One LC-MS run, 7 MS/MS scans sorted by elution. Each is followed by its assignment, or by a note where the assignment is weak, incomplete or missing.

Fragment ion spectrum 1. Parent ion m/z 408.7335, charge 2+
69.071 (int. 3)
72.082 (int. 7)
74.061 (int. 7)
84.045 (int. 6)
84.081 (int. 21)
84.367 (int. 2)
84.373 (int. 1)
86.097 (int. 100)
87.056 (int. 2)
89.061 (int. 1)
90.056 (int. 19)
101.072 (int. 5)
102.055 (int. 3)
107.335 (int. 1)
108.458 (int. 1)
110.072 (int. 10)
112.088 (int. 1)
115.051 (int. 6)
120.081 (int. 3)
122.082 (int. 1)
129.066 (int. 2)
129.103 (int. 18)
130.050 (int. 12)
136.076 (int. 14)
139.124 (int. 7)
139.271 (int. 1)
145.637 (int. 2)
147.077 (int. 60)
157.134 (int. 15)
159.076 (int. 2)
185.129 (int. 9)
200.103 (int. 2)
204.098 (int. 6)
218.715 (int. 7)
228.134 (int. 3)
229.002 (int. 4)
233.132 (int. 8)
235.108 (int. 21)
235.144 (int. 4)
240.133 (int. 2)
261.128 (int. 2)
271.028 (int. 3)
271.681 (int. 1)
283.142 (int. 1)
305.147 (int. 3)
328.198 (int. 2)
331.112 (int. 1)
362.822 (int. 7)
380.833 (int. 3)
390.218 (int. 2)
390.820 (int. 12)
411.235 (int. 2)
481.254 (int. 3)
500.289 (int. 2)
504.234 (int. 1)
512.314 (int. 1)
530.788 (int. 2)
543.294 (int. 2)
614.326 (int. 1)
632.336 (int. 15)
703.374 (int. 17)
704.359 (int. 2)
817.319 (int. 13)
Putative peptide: LAAAGKSAQ
Reliability: possible
Next best: IAKQATGGA - unlikely
The evidence is split between these peptides.
Fragment annotation for the leading candidate: y1+ = 147.077, y3+ = 305.147, y7+ = 632.336, y8+ = 703.374, b2+ = 185.129, y1-H2O+ = 129.066, y1-NH3+ = 130.050, y2-H2O+ = 200.103, y6-H2O+ = 543.294, y7-H2O+ = 614.326, a2+ = 157.134, int SA = 159.076, int AAGK = 328.198, immonium Q-NH3 = 84.045, immonium K-NH3 = 84.081, immonium L/I = 86.097, immonium Q = 101.072

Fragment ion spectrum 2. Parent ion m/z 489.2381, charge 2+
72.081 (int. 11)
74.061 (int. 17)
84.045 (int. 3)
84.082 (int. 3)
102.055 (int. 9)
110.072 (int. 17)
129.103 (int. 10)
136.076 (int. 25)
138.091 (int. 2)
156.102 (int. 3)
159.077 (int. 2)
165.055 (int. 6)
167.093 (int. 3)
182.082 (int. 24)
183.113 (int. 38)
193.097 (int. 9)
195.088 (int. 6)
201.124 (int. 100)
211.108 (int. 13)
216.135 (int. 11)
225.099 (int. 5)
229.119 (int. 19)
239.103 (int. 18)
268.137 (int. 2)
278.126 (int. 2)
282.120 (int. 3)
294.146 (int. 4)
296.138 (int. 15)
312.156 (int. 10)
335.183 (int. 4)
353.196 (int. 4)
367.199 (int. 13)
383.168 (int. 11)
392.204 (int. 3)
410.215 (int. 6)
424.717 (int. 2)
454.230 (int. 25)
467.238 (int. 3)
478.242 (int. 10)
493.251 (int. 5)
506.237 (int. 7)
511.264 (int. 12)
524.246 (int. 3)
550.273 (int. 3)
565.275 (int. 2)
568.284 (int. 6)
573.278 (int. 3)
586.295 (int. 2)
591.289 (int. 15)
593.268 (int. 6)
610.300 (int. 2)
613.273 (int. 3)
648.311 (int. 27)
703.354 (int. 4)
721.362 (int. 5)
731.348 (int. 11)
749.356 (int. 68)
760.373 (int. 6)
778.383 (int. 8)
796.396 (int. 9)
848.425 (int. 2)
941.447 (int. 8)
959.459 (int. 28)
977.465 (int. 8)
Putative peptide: EVTGHSKGY
Reliability: confident
Next best: none in contention
Organism: Homo sapiens
Order taken from the database: none
Fragment annotation: y1+ = 182.082, y2+ = 239.103, y3+ = 367.199, y4+ = 454.230, y5+ = 591.289, y6+ = 648.311, y7+ = 749.356, y8+ = 848.425, y8++ = 424.717, b2+ = 229.119, b5+ = 524.246, b8+ = 796.396, y5-H2O+ = 573.278, y7-H2O+ = 731.348, b2-H2O+ = 211.108, b3-H2O+ = 312.156, b5-H2O+ = 506.237, b6-H2O+ = 593.268, b7-H2O+ = 721.362, b8-H2O+ = 778.383, a1+ = 102.055, a2+ = 201.124, precursor+ = 977.465, int TG = 159.077, int GH-CO = 167.093, int GH = 195.088, int SK = 216.135, int HS = 225.099, int TGH-H2O = 278.126, int GHS = 282.120, int TGH = 296.138, int HSK-H2O = 335.183, int HSK = 353.196, int TGHS = 383.168, int GHSK = 410.215, immonium V = 72.081, immonium T = 74.061, immonium E-H2O = 84.045, immonium K-NH3 = 84.082, immonium H = 110.072, immonium Y = 136.076

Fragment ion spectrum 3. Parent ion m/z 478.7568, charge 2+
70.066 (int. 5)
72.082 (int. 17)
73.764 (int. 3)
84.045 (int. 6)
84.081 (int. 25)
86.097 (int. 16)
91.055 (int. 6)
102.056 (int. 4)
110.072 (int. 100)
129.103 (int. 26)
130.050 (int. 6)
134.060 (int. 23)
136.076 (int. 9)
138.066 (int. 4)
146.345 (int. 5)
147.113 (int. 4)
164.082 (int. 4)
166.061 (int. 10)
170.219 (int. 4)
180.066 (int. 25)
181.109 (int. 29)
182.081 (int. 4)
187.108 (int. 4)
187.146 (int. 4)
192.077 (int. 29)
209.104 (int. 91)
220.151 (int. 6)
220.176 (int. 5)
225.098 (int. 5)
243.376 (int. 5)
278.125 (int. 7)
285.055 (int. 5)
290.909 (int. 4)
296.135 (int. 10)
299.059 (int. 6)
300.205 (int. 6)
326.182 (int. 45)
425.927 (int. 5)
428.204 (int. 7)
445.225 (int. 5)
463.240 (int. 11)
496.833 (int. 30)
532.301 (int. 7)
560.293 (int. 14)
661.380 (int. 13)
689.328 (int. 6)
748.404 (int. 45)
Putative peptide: AHSVVHHGI
Reliability: probable
Next best: none in contention
Organism: Homo sapiens
Order taken from the database: A1-H2, H7-I9
Fragment annotation: y3+ = 326.182, y4+ = 463.240, y6+ = 661.380, y7+ = 748.404, b2+ = 209.104, b3+ = 296.135, b3-H2O+ = 278.125, a2+ = 181.109, int SV = 187.108, int HS = 225.098, immonium V = 72.082, immonium L/I = 86.097, immonium H = 110.072

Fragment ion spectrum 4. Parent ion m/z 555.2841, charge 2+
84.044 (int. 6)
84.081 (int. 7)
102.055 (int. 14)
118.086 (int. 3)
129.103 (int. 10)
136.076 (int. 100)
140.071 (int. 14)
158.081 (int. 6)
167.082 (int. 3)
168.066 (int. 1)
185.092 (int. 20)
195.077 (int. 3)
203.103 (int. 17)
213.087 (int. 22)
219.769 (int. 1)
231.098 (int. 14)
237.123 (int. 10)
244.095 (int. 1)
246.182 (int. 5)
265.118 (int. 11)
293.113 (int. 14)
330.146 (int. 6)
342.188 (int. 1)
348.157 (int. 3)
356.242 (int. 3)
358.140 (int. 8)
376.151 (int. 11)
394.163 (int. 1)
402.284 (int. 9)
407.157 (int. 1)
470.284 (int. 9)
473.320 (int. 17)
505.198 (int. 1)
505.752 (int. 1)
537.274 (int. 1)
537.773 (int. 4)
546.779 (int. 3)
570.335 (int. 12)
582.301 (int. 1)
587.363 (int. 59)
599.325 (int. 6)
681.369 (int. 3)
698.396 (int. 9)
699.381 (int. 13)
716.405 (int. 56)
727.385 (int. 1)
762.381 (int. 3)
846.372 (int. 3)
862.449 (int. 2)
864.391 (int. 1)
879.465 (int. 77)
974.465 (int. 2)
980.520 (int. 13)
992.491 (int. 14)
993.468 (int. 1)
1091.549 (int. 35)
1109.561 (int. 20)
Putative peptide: ETYENARKV
Reliability: confident
Next best: none in contention
Organism: Homo sapiens
Order taken from the database: none
Fragment annotation: y1+ = 118.086, y2+ = 246.182, y3+ = 402.284, y4+ = 473.320, y5+ = 587.363, y6+ = 716.405, y7+ = 879.465, y8+ = 980.520, b2+ = 231.098, b3+ = 394.163, b7+ = 864.391, b8+ = 992.491, y5-NH3+ = 570.335, y6-H2O+ = 698.396, y6-NH3+ = 699.381, y7-NH3+ = 862.449, b2-H2O+ = 213.087, b3-H2O+ = 376.151, b4-H2O+ = 505.198, b7-H2O+ = 846.372, b8-H2O+ = 974.465, a1+ = 102.055, a2+ = 203.103, precursor+ = 1109.561, int TY-CO = 237.123, int EN = 244.095, int TY = 265.118, int YE = 293.113, int NAR = 342.188, int ARK = 356.242, int YEN = 407.157, int NARK = 470.284, immonium E-H2O = 84.044, immonium K-NH3 = 84.081, immonium Y = 136.076

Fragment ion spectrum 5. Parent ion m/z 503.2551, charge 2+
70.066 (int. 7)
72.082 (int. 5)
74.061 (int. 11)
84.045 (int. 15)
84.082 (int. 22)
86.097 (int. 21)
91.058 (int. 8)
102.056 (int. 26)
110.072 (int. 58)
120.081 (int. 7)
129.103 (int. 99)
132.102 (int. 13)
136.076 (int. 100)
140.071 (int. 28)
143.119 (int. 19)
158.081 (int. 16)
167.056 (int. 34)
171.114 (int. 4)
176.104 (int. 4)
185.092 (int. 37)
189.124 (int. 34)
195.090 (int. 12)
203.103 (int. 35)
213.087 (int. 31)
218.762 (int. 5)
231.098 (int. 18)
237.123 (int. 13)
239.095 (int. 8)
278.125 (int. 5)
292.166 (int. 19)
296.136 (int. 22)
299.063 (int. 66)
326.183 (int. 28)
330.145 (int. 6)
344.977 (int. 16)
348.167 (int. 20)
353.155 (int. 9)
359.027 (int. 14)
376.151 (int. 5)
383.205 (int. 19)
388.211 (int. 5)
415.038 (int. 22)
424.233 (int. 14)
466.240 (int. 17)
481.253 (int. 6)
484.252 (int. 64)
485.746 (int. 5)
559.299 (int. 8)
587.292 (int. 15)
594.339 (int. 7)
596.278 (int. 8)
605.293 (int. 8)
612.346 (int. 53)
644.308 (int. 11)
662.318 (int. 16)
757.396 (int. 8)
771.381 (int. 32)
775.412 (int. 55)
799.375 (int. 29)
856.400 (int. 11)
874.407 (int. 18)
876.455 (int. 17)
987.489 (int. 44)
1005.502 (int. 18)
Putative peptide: ETYKTGHGL
Reliability: confident
Next best: none in contention
Organism: Homo sapiens
Order taken from the database: none
Fragment annotation: y1+ = 132.102, y2+ = 189.124, y3+ = 326.183, y4+ = 383.205, y5+ = 484.252, y6+ = 612.346, y7+ = 775.412, y7++ = 388.211, y8+ = 876.455, b2+ = 231.098, b8+ = 874.407, y2-H2O+ = 171.114, y5-H2O+ = 466.240, y6-H2O+ = 594.339, y7-H2O+ = 757.396, b2-H2O+ = 213.087, b3-H2O+ = 376.151, b5-H2O+ = 605.293, b6-H2O+ = 662.318, b7-H2O+ = 799.375, b8-H2O+ = 856.400, a1+ = 102.056, a2+ = 203.103, precursor+ = 1005.502, int TGH-H2O = 278.125, int YK = 292.166, int TGH = 296.136, int TGHG = 353.155, int KTGH = 424.233, immonium T = 74.061, immonium E-H2O = 84.045, immonium K-NH3 = 84.082, immonium L/I = 86.097, immonium H = 110.072, immonium Y = 136.076

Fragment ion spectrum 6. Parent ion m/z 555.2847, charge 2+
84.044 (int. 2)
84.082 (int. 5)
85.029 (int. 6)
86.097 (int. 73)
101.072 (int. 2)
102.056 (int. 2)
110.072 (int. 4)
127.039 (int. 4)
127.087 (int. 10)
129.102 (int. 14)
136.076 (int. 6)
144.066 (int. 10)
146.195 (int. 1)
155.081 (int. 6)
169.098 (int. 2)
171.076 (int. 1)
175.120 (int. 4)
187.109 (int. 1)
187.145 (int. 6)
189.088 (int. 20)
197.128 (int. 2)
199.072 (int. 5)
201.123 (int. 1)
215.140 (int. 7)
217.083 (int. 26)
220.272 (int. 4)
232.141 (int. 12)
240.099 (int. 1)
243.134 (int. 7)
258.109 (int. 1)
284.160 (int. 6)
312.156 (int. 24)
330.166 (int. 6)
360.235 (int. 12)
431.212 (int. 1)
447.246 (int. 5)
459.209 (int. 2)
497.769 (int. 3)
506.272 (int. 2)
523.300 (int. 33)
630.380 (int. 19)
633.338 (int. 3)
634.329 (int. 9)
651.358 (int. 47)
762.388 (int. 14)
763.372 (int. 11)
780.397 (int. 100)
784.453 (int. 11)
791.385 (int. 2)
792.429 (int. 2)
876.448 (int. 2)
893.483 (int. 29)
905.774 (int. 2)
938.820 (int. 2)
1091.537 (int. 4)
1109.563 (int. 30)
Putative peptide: DTIEQYKGR
Reliability: confident
Next best: none in contention
Organism: Homo sapiens
Order taken from the database: none
Fragment annotation: y1+ = 175.120, y2+ = 232.141, y3+ = 360.235, y4+ = 523.300, y5+ = 651.358, y6+ = 780.397, y7+ = 893.483, y7++ = 447.246, y8++ = 497.769, b2+ = 217.083, b3+ = 330.166, b4+ = 459.209, y4-NH3+ = 506.272, y5-NH3+ = 634.329, y6-H2O+ = 762.388, y6-NH3+ = 763.372, y7-NH3+ = 876.448, b2-H2O+ = 199.072, b3-H2O+ = 312.156, a2+ = 189.088, a4+ = 431.212, precursor+ = 1109.563, int TI-CO = 187.145, int TI-H2O = 197.128, int TI = 215.140, int EQ-H2O = 240.099, int IE = 243.134, int EQ = 258.109, immonium E-H2O = 84.044, immonium K-NH3 = 84.082, immonium L/I = 86.097, immonium Q = 101.072, immonium E = 102.056, immonium Y = 136.076

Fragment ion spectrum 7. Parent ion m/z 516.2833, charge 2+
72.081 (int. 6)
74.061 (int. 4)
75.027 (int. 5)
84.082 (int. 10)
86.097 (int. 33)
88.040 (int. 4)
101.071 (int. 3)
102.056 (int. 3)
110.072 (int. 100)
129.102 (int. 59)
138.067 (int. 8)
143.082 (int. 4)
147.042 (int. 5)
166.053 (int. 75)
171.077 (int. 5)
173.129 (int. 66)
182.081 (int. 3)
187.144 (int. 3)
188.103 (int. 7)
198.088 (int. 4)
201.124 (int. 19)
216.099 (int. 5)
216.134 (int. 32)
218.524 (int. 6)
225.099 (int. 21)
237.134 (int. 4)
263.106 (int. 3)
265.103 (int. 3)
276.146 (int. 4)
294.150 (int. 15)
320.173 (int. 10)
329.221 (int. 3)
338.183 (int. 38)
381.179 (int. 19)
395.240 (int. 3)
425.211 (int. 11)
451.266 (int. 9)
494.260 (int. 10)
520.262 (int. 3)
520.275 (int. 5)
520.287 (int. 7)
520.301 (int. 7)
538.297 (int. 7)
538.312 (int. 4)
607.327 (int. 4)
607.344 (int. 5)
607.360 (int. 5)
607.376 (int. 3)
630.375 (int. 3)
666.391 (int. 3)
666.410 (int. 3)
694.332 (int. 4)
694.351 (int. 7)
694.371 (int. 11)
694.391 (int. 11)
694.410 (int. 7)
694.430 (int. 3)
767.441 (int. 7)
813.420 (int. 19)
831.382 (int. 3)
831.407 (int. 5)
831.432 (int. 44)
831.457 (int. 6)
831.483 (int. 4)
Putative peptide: TVHSIISKM[+15.9949]
Reliability: confident
Next best: none in contention
Order taken from the database: T1-V2
Fragment annotation: y1+ = 166.053, y2+ = 294.150, y3+ = 381.179, y4+ = 494.260, y5+ = 607.344, y6+ = 694.371, y7+ = 831.432, b2+ = 201.124, b3+ = 338.183, b4+ = 425.211, b5+ = 538.297, y1-CH4SO+ = 102.056, y7-CH4SO+ = 767.441, y7-H2O+ = 813.420, b3-H2O+ = 320.173, b5-H2O+ = 520.287, a1+ = 74.061, a2+ = 173.129, int SK = 216.134, int HS = 225.099, int VH = 237.134, int HSII = 451.266, immonium V = 72.081, immonium K-NH3 = 84.082, immonium L/I = 86.097, immonium H = 110.072

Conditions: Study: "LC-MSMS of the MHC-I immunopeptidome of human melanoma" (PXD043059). Organism of origin: Homo sapiens. Sample conditions: extract: MHC class I immunoprecipitated peptides. Proteolytic digestion was not part of the sample preparation. The mass spectrometer used for acquisition was orbitrap.